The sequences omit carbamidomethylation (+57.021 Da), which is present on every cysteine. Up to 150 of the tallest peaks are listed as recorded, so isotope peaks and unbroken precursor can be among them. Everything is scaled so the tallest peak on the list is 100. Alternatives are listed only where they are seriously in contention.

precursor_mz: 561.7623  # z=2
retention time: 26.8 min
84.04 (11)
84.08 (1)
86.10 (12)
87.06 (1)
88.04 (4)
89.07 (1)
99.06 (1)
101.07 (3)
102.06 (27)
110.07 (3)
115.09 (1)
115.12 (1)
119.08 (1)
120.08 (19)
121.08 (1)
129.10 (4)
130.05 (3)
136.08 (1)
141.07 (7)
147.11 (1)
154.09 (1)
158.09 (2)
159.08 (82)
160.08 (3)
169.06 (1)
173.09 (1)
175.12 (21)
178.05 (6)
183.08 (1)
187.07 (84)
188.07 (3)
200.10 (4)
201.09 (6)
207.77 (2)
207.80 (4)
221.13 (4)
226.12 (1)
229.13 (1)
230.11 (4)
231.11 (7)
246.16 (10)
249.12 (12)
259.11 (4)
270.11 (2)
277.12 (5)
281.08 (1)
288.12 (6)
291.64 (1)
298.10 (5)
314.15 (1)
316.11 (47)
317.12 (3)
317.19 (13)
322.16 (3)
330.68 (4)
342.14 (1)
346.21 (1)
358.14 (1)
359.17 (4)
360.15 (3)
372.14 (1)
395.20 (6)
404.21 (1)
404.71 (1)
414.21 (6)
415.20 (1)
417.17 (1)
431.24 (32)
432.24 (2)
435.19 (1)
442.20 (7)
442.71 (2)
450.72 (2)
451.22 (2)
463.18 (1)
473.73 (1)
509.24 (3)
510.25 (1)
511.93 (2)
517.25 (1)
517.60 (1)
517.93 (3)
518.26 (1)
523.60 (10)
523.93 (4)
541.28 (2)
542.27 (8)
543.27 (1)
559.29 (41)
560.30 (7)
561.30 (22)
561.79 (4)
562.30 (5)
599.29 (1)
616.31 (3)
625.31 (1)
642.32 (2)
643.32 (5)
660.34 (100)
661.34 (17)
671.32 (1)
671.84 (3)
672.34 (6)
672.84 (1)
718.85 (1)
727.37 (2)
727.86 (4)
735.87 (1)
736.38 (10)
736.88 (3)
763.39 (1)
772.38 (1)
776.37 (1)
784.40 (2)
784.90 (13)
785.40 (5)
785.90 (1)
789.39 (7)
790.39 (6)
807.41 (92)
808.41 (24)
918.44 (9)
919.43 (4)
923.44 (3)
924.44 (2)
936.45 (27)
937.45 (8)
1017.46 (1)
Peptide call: DAEFTQNAAR (prob. 99%)
Mods: none; From protein: DNA repair ATPase (RAM_12125, A0A9R0NUP5); Protein's organism: Amycolatopsis mediterranei; Precursor neutral mass: 1121.510 Da
Identified fragments:
immonium E-H2O	84.04
immonium N	87.06
a1+	88.04
immonium Q	101.07
immonium E	102.06
immonium F	120.08
immonium F iso1	121.08
y1-NH3+	158.09
a2+	159.08
a2+ iso1	160.08
b2-H2O+	169.06
internal AE-CO	173.09
y1+	175.12
internal AE-H2O	183.08
b2+	187.07
b2+ iso1	188.07
internal AE	201.09
internal FT-CO	221.13
y2-NH3+	229.13
internal TQ	230.11
internal FT-H2O	231.11
y2+	246.16
internal FT	249.12
internal EF-H2O	259.11
internal EF	277.12
a3+	288.12
b3-H2O+	298.10
b3+	316.11
b3+ iso1	317.12
y3+	317.19
y6-NH3++	322.16
y6++	330.68
y7-H2O++	395.20
y7++	404.21
y7++ iso1	404.71
y4-NH3+	414.21
internal TQNA	415.20
y4+	431.24
y4+ iso1	432.24
a4+	435.19
b4+	463.18
y5-NH3+	542.27
y5+	559.29
y5+ iso1	560.30
y6-NH3+	643.32
y6+	660.34
y6+ iso1	661.34
y7-H2O+	789.39
y7-NH3+	790.39
y7+	807.41
y7+ iso1	808.41
y8-H2O+	918.44
y8-NH3+	919.43
y8+	936.45
y8+ iso1	937.45

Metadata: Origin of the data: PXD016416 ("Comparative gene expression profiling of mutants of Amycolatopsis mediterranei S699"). The biological material was derived from Amycolatopsis mediterranei S699. Conditions of this sample: material: cells. The proteins had been digested by trypsin. The instrument in this experiment was Q Exactive.